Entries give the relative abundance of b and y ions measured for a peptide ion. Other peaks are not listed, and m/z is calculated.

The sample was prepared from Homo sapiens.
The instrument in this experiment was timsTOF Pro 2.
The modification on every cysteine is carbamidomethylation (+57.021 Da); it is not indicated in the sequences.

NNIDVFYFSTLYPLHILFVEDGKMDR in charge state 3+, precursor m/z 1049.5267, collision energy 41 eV
(1345.688,100) y22^2
(229.093,94) b2
(1209.593,66) y10
(916.972,58) y15^2
(457.204,56) b4
(1403.201,56) y23^2
(1296.154,51) y21^2
(835.440,46) y14^2
(1096.509,46) y9
(1141.088,45) y19^2
(866.404,44) b7
(421.186,41) y3
(606.303,38) y5
(1459.736,36) y12
(342.177,27) b3
(556.273,27) b5
(1459.744,27) y24^2
(1026.036,23) b17^2
(1067.554,22) y18^2
(703.341,21) b6
(721.330,11) y6
(1013.473,11) b8
(1024.038,11) y17^2
(1222.620,11) y20^2
(1669.873,11) y14
(1314.636,10) b11

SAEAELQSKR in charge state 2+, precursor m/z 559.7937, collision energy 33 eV
(631.389,100) y5
(288.119,46) b3
(518.305,44) y4
(760.431,42) y6
(831.468,42) y7
(960.511,35) y8
(488.199,28) b5
(390.246,23) y3
(359.156,19) b4
(601.283,14) b6
(303.214,8) y2
(1031.548,4) y9

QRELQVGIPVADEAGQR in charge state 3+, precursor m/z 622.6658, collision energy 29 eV
(811.442,100) b7
(471.736,73) y9^2
(924.526,60) b8
(675.306,54) y6
(406.225,50) b7^2
(462.767,50) b8^2
(527.294,48) b4
(845.411,47) y8
(328.180,44) b5^2
(746.343,42) y7
(655.352,40) b5
(560.279,23) y5
(942.464,23) y9
(1112.569,10) y11

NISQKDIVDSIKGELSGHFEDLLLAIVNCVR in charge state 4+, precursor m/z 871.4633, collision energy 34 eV
(647.329,100) y5
(1157.072,55) b21^2
(1326.698,47) b24^2
(507.267,41) b9^2
(760.413,35) y6
(434.218,33) y3
(978.522,31) y17^2
(550.783,30) b10^2
(764.404,29) b14^2
(699.883,28) b13^2
(820.946,25) b15^2
(548.261,21) y4
(1099.558,19) b20^2
(1418.758,18) b26^2
(878.464,17) y15^2
(1213.614,16) b22^2
(274.187,16) y2
(1362.216,16) b25^2
(944.535,14) y8
(1057.619,14) y9
(921.980,14) y16^2
(1414.772,14) y12
(831.451,8) y7
(1213.642,8) b11
(1071.554,7) y19^2

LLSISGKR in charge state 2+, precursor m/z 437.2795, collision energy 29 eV
(647.383,100) y6
(560.352,46) y5
(447.267,45) y4
(760.468,26) y7
(314.207,13) b3
(303.214,10) y2
(360.235,9) y3
(227.175,3) b2

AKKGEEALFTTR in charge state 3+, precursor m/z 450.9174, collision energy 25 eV
(377.214,100) y3
(637.367,85) y5
(524.283,54) y4
(276.167,41) y2
(708.404,33) y6
(714.378,13) b7

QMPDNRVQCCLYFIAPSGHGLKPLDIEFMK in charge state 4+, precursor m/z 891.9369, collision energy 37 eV
(927.003,100) y17^2
(870.461,86) y16^2
(834.943,51) y15^2
(565.247,40) b9^2
(783.337,37) b12^2
(1218.626,37) y21^2
(1290.713,36) y11
(856.871,35) b13^2
(667.348,31) y5
(554.264,30) y4
(969.457,30) b8
(701.805,28) b11^2
(1082.069,27) y19^2
(742.900,25) y13^2
(1000.537,24) y18^2
(1402.602,24) b11
(841.398,18) b7
(992.512,12) y8
(260.106,10) b2
(1138.611,10) y20^2
(496.760,9) y8^2
(645.263,9) b10^2
(742.330,9) b6

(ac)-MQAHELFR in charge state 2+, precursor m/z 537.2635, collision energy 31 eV
(564.314,100) y4
(302.117,80) b2
(701.373,73) y5
(639.255,63) b5
(435.271,57) y3
(772.410,54) y6
(510.213,53) b4
(322.187,50) y2
(752.340,49) b6
(900.469,33) y7

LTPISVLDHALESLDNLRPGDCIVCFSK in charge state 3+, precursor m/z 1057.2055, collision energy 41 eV
(940.953,100) y16^2
(1373.170,84) y24^2
(897.437,71) y15^2
(541.244,62) y4
(913.427,56) y7
(1047.583,43) b10
(1160.667,40) b11
(1451.713,40) y12
(1005.475,38) y17^2
(1478.239,18) y26^2
(1223.578,16) y21^2
(1315.186,15) b24^2

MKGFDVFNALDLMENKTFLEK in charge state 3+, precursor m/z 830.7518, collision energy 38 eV
(637.356,100) y5
(505.742,97) b9^2
(1014.011,85) y17^2
(1172.571,83) b20^2
(562.284,75) b10^2
(1116.056,72) y19^2
(956.498,63) y16^2
(389.239,60) y3
(879.493,60) y7
(570.292,58) y9^2
(579.260,58) b5
(678.328,58) b6
(1010.476,57) b9
(260.143,53) b2
(1087.546,51) y18^2
(776.408,48) y13^2
(906.964,48) y15^2
(765.451,47) y6
(684.347,46) y11^2
(1008.536,44) y8
(1480.772,44) y12
(619.797,42) b11^2
(1238.587,42) b11
(1180.104,41) y20^2
(317.164,37) b3
(626.834,35) y10^2
(504.772,34) y8^2
(1108.050,32) b19^2
(927.450,31) b16^2
(1139.577,28) y9
(440.250,26) y7^2
(1367.688,25) y11
(833.429,24) y14^2
(1123.560,24) b10
(464.233,22) b4
(536.308,21) y4
(1665.852,21) y14
(1252.661,11) y10
(413.202,10) b7^2
(740.889,10) y12^2
(825.396,10) b7
(1051.508,10) b18^2
(1482.712,10) b13

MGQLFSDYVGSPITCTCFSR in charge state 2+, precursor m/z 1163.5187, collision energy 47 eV
(830.328,100) y6
(1141.513,89) y9
(1285.566,63) y11
(931.376,61) y7
(1041.471,55) b9
(1185.525,32) b11
(942.403,26) b8

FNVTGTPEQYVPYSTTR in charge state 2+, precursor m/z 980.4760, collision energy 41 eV
(620.304,100) b6
(724.362,93) y6
(462.235,83) b4
(361.187,82) b3
(823.431,69) y7
(1340.648,64) y11
(1441.696,46) y12
(377.214,35) y3
(464.246,35) y4
(1137.521,31) b10
(986.494,29) y8
(1236.589,19) b11
(262.119,15) b2
(846.399,14) b8
(1498.717,14) y13

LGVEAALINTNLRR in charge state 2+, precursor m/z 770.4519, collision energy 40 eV
(773.438,100) y6
(541.298,88) b6
(982.557,59) b10
(1365.785,59) b13
(654.382,29) b7
(886.522,29) y7
(1141.680,29) y10
(1070.643,27) y9

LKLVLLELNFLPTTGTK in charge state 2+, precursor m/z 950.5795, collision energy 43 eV
(305.182,100) y3
(978.525,82) y9
(604.330,77) y6
(1296.829,71) b11
(567.423,68) b5
(1091.609,63) y10
(454.339,62) b4
(242.186,59) b2
(922.634,52) b8
(1036.677,49) b9
(406.230,46) y4
(507.277,41) y5
(809.549,41) b7
(717.414,38) y7
(680.507,32) b6
(1658.973,32) y15
(864.483,30) y8
(355.270,23) b3
(1220.652,21) y11
(1333.736,20) y12
(1545.889,11) y14
(1183.745,10) b10
(1446.820,10) y13